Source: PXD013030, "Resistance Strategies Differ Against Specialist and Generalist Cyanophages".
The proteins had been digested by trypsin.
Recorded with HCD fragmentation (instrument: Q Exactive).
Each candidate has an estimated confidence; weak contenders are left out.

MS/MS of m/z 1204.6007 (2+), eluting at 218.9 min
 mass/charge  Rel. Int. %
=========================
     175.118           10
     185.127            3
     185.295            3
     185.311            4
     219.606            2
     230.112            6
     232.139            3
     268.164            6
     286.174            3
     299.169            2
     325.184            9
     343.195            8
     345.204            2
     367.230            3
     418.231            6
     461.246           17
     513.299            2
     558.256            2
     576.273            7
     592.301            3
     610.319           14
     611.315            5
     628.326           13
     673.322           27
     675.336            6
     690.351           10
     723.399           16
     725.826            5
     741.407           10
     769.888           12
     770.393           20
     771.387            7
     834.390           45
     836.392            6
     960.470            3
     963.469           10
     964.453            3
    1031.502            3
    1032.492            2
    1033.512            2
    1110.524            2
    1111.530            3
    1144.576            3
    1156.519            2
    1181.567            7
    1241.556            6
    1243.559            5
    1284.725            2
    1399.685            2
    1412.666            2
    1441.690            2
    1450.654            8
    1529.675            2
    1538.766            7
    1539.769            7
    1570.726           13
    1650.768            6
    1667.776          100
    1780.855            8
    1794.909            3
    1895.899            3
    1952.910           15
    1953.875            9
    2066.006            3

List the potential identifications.
AGTIIGDLPPYEAFC[Carbamidomethyl]IGGSNSIR 99%

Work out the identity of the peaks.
{"1667.776": "y15", "834.390": "y15(2+)", "673.322": "y7-17", "723.399": "b8-18", "1952.910": "y18", "610.319": "b7-18", "628.326": "b7", "1570.726": "y14", "741.407": "b8", "175.118": "y1", "690.351": "y7", "963.469": "y9", "325.184": "b4-18", "343.195": "b4", "1780.855": "y16", "1181.567": "y11", "230.112": "b3", "1650.768": "y15-17", "2066.006": "y19", "1895.899": "y17", "1111.530": "y10 iso1", "513.299": "b6", "1110.524": "y10", "1033.512": "y19(2+)", "558.256": "int. PPYEA"}

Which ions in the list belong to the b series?
b3, b4, b6, b7 and b8.